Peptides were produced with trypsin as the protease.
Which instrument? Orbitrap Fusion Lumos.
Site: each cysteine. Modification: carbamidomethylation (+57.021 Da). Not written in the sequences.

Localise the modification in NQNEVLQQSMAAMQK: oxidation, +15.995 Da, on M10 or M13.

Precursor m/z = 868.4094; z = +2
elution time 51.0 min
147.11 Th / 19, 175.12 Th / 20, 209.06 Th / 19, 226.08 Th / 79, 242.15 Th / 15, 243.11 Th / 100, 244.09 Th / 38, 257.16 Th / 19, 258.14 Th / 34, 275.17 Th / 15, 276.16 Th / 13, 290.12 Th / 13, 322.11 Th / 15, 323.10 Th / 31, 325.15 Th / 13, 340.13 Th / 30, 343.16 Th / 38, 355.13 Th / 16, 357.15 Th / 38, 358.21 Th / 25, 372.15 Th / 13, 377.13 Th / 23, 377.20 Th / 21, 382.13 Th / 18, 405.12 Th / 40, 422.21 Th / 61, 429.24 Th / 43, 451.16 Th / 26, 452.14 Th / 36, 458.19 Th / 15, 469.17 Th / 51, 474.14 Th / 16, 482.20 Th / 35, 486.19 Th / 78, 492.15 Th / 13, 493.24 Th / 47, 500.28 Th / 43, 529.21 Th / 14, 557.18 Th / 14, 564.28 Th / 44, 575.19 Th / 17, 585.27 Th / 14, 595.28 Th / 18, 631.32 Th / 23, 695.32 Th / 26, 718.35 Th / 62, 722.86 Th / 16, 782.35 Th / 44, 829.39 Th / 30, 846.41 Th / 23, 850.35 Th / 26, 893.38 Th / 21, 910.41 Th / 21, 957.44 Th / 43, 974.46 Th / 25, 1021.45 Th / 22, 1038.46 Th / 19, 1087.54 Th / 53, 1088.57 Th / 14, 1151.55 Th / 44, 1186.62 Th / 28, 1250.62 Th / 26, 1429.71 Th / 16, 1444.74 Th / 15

Site: M13. Peptide: NQNEVLQQSMAAM(+15.99)QK. The evidence from y3 at 422.21, y4 at 493.24 and y5 at 564.28 fits M13 and not M10.

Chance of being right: 99%
Ion assignments: 243.11 b2; 226.08 b2-NH3; 486.19 b4; 718.35 y7-CH4SO; 422.21 y3; 469.17 b4-NH3; 493.24 y4; 1151.55 y10; 782.35 y7; 564.28 y5; 429.24 y4-CH4SO; 500.28 y5-CH4SO; 357.15 b3; 343.16 int(NEV); 244.09 int(NE); 258.14 y2-NH3; 340.13 b3-NH3; 1186.62 y11-CH4SO; 1250.62 y11; 695.32 y6; 358.21 y3-CH4SO; 974.46 y9-CH4SO; 631.32 y6-CH4SO; 846.41 y8-CH4SO; 1021.45 y9-NH3; 893.38 y8-NH3; 910.41 y8; 1038.46 y9; 257.16 y2-H2O; 147.11 y1; 1429.71 y13-CH4SO; 275.17 y2; 242.15 int(LQ); 585.27 b5; 290.12 int(SMA); 372.15 int(QNE); 325.15 int(NEV-H2O)